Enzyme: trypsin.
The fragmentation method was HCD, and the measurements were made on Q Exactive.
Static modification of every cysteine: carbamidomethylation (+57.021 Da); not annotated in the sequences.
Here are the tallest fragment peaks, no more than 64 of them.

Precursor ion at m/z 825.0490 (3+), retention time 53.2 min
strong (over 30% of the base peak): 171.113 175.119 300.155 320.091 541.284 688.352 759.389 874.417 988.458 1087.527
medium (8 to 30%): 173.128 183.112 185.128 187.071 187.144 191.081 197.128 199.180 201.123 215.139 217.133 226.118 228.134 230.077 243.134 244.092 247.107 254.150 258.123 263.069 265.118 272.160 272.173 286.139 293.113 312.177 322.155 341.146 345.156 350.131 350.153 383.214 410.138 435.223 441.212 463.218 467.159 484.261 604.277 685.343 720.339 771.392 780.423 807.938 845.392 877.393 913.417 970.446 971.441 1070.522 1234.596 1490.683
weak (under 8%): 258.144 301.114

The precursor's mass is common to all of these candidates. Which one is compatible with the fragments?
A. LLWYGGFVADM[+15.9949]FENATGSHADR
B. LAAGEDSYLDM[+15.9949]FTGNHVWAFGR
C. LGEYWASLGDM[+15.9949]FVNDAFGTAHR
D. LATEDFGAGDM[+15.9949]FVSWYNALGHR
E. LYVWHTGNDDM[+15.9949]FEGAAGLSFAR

Answer: C

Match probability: 0.99
Annotated peaks: [(171.11, "b2"), (173.13, "internal-SL-CO"), (175.12, "y1"), (183.11, "internal-SL-H2O"), (187.07, "internal-GE"), (201.12, "internal-SL"), (230.08, "internal-ND"), (258.12, "internal-WA"), (258.14, "internal-SLG"), (263.07, "internal-DM[+15.9949]"), (265.12, "internal-EY-CO"), (272.16, "a3"), (286.14, "internal-LGD"), (293.11, "internal-EY"), (300.16, "b3"), (301.11, "internal-NDA"), (312.18, "y2"), (320.09, "internal-GDM[+15.9949]"), (345.16, "internal-WAS"), (350.13, "internal-GEY"), (383.21, "y3"), (410.14, "internal-DM[+15.9949]F"), (435.22, "a4"), (463.22, "b4"), (467.16, "internal-GDM[+15.9949]F"), (484.26, "y4"), (541.28, "y5"), (688.35, "y6"), (720.34, "b6"), (759.39, "y7"), (874.42, "y8"), (877.39, "y16^2"), (970.45, "y9-H2O"), (971.44, "y9-NH3"), (988.46, "y9"), (1087.53, "y10"), (1234.60, "y11")]